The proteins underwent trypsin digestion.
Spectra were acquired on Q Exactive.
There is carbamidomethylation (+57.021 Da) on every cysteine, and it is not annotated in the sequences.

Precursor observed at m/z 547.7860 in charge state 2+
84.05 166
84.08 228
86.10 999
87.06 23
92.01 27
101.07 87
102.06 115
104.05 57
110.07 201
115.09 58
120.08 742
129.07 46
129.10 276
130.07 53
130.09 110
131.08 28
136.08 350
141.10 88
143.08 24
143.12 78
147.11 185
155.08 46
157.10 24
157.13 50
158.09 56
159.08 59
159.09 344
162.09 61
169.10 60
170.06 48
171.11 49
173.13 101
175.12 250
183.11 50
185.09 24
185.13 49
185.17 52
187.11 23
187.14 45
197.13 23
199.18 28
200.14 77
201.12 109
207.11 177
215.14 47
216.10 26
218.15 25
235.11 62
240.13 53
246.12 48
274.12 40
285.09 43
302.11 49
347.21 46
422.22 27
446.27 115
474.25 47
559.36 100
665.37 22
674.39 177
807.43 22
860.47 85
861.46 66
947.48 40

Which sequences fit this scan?
FSWDIVATR - 0.99

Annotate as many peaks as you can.
175.12 y1+; 347.21 y3+; 446.27 y4+; 559.36 y5+; 674.39 y6+; 860.47 y7+; 947.48 y8+; 474.25 y8++; 235.11 b2+; 158.09 y1-NH3+; 422.22 y7-NH3++; 207.11 a2+; 143.12 int. VA-CO; 171.11 int. VA; 246.12 int. SW-CO; 274.12 int. SW; 302.11 int. WD; 86.10 Imm-L/I; 120.08 Imm-F; 159.09 Imm-W

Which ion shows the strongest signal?
m/z 86.10 is labelled Imm-L/I, which refers to the immonium ion of leucine or isoleucine.

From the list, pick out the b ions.
b2.

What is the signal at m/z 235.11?
It is b2+ at m/z 235.11: the first 2 residues (FS), charge 1+.

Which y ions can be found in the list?
y1, y3, y4, y5, y6, y7 and y8.